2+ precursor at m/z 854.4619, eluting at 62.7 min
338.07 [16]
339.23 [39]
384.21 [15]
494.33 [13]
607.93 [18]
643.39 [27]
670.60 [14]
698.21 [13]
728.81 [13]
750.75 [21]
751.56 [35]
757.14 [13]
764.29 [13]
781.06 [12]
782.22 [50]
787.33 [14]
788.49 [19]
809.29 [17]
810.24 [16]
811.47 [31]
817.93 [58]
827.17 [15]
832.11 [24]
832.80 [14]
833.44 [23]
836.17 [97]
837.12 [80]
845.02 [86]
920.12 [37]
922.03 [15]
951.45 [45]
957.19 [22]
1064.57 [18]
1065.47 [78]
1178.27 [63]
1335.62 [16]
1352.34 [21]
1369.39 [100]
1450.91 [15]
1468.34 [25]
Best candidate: WTNQLNSLNQAVVSK(+6.02)
Posterior probability: 85%
Also possible: -
Modified residues: a heavy SILAC label on K15 | Molecular formula: C68[13C]6H120N22O24 | Calculated mass: 1706.9047 Da | Precursor mass error: +2.7 ppm | Backbone bonds with an ion: 5 of 14 | Species: Mus musculus | Stretches of unproven order: W1-Q4, S7-L8, N9-V12, V13-K15
Ions assigned: 339.23 y3; 384.21 b3-H2O; 643.39 b5; 751.56 y7; 757.14 b6; 827.17 b7-NH3; 845.02 p-H2O 2+; 951.45 y9; 957.19 b8; 1065.47 y10; 1178.27 y11; 1369.39 b12

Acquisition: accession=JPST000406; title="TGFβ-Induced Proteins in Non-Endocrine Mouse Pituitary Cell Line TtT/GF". Taxonomy: Mus musculus. Recorded for this sample: strain: TtT/GF; material: cultured cells; silac mix: vehicle (light) and SB431542 TGFβ receptor I inhibitor (heavy); fraction: fraction 20. The peptides come from proteins digested with trypsin. The peptides were measured on LTQ Orbitrap. The fragment scans are low resolution (about ±0.5 m/z).